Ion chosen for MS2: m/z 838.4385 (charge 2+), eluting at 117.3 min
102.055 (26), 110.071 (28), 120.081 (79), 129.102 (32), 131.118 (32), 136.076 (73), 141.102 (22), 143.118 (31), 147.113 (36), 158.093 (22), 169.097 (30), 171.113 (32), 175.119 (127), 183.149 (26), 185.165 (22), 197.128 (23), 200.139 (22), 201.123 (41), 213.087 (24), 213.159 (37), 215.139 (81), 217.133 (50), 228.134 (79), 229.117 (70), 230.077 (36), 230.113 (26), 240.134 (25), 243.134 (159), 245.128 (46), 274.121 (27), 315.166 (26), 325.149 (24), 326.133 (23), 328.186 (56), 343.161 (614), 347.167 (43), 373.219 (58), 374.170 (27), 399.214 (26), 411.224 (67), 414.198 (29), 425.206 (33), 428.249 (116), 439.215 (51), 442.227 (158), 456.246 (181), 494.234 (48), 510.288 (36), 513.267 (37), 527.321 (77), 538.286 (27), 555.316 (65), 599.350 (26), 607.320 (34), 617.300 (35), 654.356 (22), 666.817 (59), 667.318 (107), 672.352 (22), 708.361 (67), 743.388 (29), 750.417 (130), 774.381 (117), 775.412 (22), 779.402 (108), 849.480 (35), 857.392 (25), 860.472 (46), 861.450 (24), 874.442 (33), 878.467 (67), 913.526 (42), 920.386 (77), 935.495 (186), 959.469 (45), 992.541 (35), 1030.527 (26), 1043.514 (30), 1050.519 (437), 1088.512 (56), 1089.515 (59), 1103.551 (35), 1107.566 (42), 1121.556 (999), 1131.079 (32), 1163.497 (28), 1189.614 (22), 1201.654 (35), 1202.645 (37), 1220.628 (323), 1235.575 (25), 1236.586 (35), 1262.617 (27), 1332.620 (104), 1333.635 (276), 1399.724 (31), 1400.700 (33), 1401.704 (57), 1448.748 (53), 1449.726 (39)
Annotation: 175.12: y1+ +R, 347.17: y3+ +GD, 494.23: y4+ +F, 607.32: y5+ +I, 708.36: y6+ +T, 779.40: y7+ +A, 878.47: y8+ +V, 935.50: y9+ +G, 1050.52: y10+ +D, 1121.56: y11+ +A, 1220.63: y12+ +V, 1448.75: y14+ +DL, 228.13: b2+ +LN, 343.16: b3+ +D, 456.25: b4+ +L, 555.32: b5+ +V, 158.09: y1-NH3+, 861.45: y8-NH3+, 1103.55: y11-H2O+, 325.15: b3-H2O+, 326.13: b3-NH3+, 439.22: b4-NH3+, 538.29: b5-NH3+, 200.14: a2+, 315.17: a3+, 428.25: a4+, 527.32: a5+, 143.12: int(VA-CO), 171.11: int(VA), 185.17: int(LV-CO), 197.13: int(TI-H2O), 201.12: int(DL-CO), 213.16: int(LV), 215.14: int(TI), 229.12: int(DL), 230.08: int(ND), 328.19: int(DLV), 442.23: int(NDLV), 120.08: immonium F
Rank 1: LNDLVADGVATIFGDR, almost certain, 99%
Modified residues: none
Formula: C73H118N20O25
Calculated mass: 1674.8577 Da
Precursor error: +2.8 ppm
Backbone bonds with an ion: 13 of 15
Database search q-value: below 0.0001
Order not fixed by the main ion series: L1-N2, G14-D15

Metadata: Protein digestion was performed with trypsin. Spectra were recorded on Orbitrap Exploris 480 using HCD fragmentation.